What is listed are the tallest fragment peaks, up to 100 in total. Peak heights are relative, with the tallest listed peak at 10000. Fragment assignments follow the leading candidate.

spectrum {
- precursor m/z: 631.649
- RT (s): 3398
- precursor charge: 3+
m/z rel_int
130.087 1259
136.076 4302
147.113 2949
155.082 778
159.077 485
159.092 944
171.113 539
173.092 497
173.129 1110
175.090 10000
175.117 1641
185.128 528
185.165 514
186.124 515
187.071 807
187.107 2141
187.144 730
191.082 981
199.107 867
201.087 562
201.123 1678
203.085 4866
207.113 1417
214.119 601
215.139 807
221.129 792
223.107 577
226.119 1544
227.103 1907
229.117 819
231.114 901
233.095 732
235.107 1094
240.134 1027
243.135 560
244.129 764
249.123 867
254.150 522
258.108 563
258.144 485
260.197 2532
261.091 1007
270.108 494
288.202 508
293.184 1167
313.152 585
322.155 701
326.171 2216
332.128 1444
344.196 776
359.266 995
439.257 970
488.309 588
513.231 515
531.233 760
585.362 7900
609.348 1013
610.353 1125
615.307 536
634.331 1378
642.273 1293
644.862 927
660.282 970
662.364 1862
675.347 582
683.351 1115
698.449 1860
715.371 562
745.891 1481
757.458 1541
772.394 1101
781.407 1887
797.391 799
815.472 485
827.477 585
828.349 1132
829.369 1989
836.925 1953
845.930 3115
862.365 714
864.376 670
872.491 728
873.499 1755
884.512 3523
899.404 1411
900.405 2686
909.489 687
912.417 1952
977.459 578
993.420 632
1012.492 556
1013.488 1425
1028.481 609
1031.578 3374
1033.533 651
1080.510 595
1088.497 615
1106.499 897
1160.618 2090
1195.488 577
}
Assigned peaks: 147.11 (y1), 260.20 (y2), 359.27 (y3), 488.31 (y4), 585.36 (y5), 293.18 (y5^2), 698.45 (y6), 884.51 (y8), 1031.58 (y9), 1160.62 (y10), 644.86 (y11^2), 745.89 (y13^2), 781.41 (y14^2), 845.93 (y15^2), 203.09 (b2), 332.13 (b3), 862.37 (b8), 1195.49 (b11), 130.09 (y1-NH3), 836.93 (y15-H2O^2), 175.09 (a2), 159.08 (internal-AS), 173.09 (internal-EA-CO), 187.07 (internal-GE), 199.11 (internal-PE-CO), 201.09 (internal-EA), 201.12 (internal-EV-CO), 215.14 (internal-EL-CO), 227.10 (internal-PE), 229.12 (internal-EV), 233.10 (internal-ME-CO), 240.13 (internal-KE-H2O), 243.14 (internal-EL), 244.13 (internal-DK), 258.14 (internal-KE), 261.09 (internal-ME), 326.17 (internal-PEV), 439.26 (internal-LPEV)
Top hit: AMEASDKEFGELPEVLK 0.99
PTMs: none; Theoretical neutral mass: 1891.9237 Da; Cleavages seen: 13 of 16; Neutral mass: 1891.925 Da; Order not fixed by the main ion series: A1-M2, S5-D6, G10-E11

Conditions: The biological material was derived from Maribacter sp. MAR_2009_72. Sample conditions: strain: MAR_2009_72 (DSM 29384); material: cells; medium: HaHa_100V with 0.3 g/L casamino acids; treatment: galactose; dose: 2 g/L; time: harvest at OD600 0.25. The protease here was trypsin. Acquisition: HCD on Q Exactive HF.